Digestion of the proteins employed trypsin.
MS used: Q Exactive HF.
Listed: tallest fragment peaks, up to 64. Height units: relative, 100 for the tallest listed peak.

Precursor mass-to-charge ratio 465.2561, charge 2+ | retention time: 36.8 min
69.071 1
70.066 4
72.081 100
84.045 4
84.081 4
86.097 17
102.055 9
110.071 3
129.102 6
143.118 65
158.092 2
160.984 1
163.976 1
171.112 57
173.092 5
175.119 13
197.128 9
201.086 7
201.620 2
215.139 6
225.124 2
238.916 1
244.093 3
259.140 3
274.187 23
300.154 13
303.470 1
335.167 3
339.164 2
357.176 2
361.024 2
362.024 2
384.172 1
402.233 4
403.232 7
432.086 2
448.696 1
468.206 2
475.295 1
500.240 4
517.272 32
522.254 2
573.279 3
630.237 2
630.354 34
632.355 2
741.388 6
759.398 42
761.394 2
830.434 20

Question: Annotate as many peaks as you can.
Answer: immonium V = 72.081 | immonium E-H2O = 84.045 | immonium L/I = 86.097 | immonium E = 102.055 | a2 = 143.118 | y1-NH3 = 158.092 | b2 = 171.112 | int AE-CO = 173.092 | y1 = 175.119 | int AE = 201.086 | int NE = 244.093 | y4++ = 259.140 | y2 = 274.187 | b3 = 300.154 | int EIN-H2O = 339.164 | int EIN = 357.176 | y3 = 403.232 | y4-NH3 = 500.240 | y4 = 517.272 | y5 = 630.354 | y6-H2O = 741.388 | y6 = 759.398 | y7 = 830.434

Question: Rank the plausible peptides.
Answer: VAEINEVR - near certain